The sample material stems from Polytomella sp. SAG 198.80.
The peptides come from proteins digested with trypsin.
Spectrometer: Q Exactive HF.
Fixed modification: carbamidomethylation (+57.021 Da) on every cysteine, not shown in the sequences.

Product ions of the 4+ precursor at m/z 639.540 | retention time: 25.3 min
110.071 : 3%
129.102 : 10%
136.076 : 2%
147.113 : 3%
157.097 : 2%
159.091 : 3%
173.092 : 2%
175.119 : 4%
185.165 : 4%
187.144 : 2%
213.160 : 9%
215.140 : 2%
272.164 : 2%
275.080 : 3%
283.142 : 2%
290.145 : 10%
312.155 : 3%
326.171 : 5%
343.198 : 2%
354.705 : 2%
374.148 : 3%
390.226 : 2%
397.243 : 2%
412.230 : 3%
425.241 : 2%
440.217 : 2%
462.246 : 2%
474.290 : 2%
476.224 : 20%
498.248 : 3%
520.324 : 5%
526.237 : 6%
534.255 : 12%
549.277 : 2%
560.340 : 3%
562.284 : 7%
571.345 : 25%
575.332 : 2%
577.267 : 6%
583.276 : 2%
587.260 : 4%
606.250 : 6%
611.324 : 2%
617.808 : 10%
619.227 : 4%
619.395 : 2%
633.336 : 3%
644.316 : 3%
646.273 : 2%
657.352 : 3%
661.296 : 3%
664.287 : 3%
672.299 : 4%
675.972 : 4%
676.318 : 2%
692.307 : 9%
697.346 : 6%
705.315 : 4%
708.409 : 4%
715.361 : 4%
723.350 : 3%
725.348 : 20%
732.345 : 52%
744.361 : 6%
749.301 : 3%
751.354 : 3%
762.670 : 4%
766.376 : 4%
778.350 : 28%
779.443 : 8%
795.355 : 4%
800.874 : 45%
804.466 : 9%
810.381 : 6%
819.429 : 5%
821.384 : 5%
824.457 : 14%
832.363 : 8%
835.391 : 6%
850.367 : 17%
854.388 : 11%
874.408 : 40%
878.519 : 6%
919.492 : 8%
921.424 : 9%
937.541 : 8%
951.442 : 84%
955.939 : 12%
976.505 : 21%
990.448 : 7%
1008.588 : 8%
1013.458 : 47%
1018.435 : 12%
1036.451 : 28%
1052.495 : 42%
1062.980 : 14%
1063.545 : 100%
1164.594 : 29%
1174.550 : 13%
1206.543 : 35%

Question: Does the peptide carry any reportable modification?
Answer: No modification to report.

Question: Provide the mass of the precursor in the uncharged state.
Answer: 2554.131 Da, where the mass equals 4 times (m/z − 1.00728).

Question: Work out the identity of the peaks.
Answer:
175.12,y_1 +R
290.15,y_2 +D
606.25,y_6
705.32,y_7 +V
617.81,y_11^2
732.35,y_14^2 +GGD
800.87,y_15^2 +H
534.26,y_15^3
874.41,y_16^2 +F
583.28,y_16^3
955.94,y_17^2 +Y
1013.46,y_18^2 +D
675.97,y_18^3
1062.98,y_19^2 +V
157.10,b_2 +GV
129.10,a_2
374.15,internal-VNC
110.07,H immonium
136.08,Y immonium

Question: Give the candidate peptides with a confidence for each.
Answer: {"GVNCVDYFHGGDRPYLVSGGDDR": "high, 99%"}
Apparently also in the isolation window: ITSGDANVFVVR (2+, m/z 639.35): b_2 215.14, y_4 520.32, y_5 619.40, y_7 804.47, y_8 919.49, y_10 1063.55, y_11 1164.59